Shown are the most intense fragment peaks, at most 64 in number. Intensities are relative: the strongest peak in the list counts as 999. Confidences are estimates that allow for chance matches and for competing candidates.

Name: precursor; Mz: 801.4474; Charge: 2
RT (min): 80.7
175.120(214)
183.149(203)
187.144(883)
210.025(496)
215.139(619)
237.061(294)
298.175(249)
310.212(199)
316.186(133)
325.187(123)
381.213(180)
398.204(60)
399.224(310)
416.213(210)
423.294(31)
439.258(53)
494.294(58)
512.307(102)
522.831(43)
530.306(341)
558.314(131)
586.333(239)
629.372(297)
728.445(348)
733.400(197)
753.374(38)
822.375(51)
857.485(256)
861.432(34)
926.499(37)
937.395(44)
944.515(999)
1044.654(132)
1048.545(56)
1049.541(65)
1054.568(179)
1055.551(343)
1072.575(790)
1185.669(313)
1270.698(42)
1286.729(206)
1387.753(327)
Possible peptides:
1. TITTLQSEVVNLQR 0.99
Modifications: none; Calculated mass: 1600.8784 Da; Explained intensity: 68%; Backbone bonds with an ion: 9 of 13; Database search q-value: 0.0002; Protein match: Leucine-rich repeat-containing protein DDB_G0290503 isoform X1 (LOC106569441, A0ABM3CUI0); Species: Salmo salar; Termini: one end was not made by the enzyme; Residues the ladder does not order: T1-I2, L5-Q6, N11-Q13
Fragment annotation:
m/z 175.12: y1
m/z 187.14: a2
m/z 215.14: b2
m/z 298.18: b3-H2O
m/z 316.19: b3
m/z 399.22: b4-H2O
m/z 512.31: b5-H2O
m/z 530.31: y4
m/z 629.37: y5
m/z 728.45: y6
m/z 857.49: y7
m/z 926.50: y8-H2O
m/z 944.52: y8
m/z 1054.57: b10-H2O
m/z 1055.55: b10-NH3
m/z 1072.58: b10
m/z 1185.67: y10
m/z 1387.75: y12

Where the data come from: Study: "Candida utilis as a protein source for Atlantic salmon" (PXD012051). This one is from Salmo salar. Sample details: material: blood plasma. The digesting enzyme was trypsin. Data acquired on Q Exactive.